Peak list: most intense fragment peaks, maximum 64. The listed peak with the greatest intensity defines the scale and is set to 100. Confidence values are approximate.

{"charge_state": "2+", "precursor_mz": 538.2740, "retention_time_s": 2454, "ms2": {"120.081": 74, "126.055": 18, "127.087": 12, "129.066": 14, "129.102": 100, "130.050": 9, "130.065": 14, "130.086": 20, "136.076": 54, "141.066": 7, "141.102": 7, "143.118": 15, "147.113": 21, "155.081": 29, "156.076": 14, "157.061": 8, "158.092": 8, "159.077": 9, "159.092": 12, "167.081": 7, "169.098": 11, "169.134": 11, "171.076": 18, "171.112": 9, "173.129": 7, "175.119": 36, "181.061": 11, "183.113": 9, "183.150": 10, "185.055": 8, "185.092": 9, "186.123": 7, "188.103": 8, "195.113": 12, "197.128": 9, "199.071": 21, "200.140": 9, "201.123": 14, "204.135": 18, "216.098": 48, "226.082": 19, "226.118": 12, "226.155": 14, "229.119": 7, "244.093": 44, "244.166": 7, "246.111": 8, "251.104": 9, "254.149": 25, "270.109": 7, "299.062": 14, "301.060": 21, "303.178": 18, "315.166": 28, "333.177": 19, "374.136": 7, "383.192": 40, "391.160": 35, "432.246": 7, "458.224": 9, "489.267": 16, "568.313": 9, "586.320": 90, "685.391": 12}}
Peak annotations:
147.11: y1 +K
204.14: y2 +G
333.18: y3 +E
432.25: y4 +V
489.27: y5 +G
586.32: y6 +P
685.39: y7 +V
244.09: b2 +NE
391.16: b3 +F
129.10: y1-H2O
130.09: y1-NH3
186.12: y2-H2O
315.17: y3-H2O
568.31: y6-H2O
226.08: b2-H2O
374.14: b3-NH3
216.10: a2
254.15: int VPG
383.19: int PGVE
120.08: imm F
First choice: NEFVPGVEGK
Conf.: confident, 99%
Other candidates: n/a
PTMs: none
Formula: C48H74N12O16
Calculated mass: 1074.5346 Da
Explained intensity: 53%
Bonds covered: 8 of 9
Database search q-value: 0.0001
Cleavage: one end was not made by the enzyme
Residues whose order the peaks leave open: N1-E2

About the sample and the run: Trypsin shaving of the conidial surface of four Aspergillus species (A. fumigatus, A. fischeri, A. oerlinghausenensis, A. lentulus) in resting and swollen (4 h germinated) conidia. The aim is to find surface proteins unique to A. fumigatus. Three biological replicates per species. Sample details: material: conidial surface peptides (trypsin shaving); medium: potato dextrose agar. For digestion, trypsin was used. Tandem mass spectra were obtained on Q Exactive HF.